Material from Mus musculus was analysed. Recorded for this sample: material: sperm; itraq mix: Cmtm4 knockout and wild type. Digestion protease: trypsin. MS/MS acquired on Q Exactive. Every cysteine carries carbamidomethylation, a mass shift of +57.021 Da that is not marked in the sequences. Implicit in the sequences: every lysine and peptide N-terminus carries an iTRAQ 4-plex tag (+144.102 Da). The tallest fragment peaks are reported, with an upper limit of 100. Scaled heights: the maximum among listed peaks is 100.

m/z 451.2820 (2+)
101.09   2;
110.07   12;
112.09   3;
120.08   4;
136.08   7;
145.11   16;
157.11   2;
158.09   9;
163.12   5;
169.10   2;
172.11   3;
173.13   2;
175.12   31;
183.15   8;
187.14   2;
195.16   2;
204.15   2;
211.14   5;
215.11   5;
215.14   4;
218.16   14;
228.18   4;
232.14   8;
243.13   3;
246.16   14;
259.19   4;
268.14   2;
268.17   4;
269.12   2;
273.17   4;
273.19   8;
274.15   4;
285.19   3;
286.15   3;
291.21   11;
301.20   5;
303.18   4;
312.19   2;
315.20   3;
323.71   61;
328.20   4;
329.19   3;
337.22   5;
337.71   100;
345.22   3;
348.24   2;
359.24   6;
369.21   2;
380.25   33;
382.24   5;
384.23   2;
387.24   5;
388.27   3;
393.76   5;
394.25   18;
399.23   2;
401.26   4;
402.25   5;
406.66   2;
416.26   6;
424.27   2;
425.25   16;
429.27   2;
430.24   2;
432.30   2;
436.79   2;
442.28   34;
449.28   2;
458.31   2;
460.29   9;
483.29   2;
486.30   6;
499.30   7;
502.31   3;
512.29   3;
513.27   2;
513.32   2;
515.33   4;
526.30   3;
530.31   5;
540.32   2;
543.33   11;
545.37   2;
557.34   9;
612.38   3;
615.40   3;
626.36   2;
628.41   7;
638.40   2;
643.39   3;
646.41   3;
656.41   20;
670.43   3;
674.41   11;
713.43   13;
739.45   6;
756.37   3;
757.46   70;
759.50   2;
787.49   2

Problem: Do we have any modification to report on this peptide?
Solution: No modification to report.

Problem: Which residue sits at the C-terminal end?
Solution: R, arginine.

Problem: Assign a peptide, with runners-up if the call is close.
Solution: {"TLTPLGR": "high, 98%"}

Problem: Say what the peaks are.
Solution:
y1	175.12
y2	232.14
y3	345.22
y4	442.28
y5	543.33
y6	656.41
b1	246.16
b2	359.24
b3	460.29
b4	557.34
b5	670.43
y1-H2O	157.11
y1-NH3	158.09
y2-NH3	215.11
y3-NH3	328.20
y4-H2O	424.27
y4-NH3	425.25
y5-NH3	526.30
y6-H2O	638.40
a1	218.16
a3	432.30
int PLG	268.17
int LTP	312.19
int TPLG	369.21
R-NH3 immonium	112.09
tag ion	145.11